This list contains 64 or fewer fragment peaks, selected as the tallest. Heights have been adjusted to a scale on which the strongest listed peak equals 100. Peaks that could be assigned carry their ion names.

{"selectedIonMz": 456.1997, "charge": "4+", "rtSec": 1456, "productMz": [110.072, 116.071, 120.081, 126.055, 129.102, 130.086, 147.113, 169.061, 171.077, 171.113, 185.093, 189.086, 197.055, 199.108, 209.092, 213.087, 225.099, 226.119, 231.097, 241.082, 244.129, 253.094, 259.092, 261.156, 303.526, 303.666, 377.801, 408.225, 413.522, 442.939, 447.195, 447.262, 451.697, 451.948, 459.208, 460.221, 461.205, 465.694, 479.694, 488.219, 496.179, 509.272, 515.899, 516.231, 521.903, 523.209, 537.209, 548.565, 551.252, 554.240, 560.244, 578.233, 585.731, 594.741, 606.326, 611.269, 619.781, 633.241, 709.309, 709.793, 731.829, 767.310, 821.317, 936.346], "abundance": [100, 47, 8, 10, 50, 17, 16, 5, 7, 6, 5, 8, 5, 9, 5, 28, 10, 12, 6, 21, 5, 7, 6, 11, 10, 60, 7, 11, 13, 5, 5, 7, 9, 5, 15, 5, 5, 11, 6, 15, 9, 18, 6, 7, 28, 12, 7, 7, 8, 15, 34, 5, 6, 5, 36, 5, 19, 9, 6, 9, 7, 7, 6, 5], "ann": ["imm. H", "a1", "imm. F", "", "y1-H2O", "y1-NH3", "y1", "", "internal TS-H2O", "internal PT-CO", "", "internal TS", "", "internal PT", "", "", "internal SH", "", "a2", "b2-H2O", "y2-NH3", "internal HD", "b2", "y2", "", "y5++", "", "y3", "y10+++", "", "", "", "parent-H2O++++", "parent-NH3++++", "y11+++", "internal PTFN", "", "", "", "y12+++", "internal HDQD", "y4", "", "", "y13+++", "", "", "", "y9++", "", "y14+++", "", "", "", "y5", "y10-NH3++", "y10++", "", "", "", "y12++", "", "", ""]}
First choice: [+42.0106]-TDTSHHDQDHPTFNK
Match probability: 0.85
Mods: acetylation on the N-terminus
Formula: C76H108N24O29
Precursor error: -0.9 ppm
Share of listed intensity explained: 73%
Backbone bonds with an ion: 11 of 14
From protein: Alpha-1-antitrypsin (SERPINA1, P01009)
Residues: 35-49
Taxon: Homo sapiens
Precursor neutral mass: 1820.770 Da
Order not shown by the fragments: D7-H10

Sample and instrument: The sample under study is from Homo sapiens. Protein digestion was performed with trypsin. MS/MS fragmentation: HCD.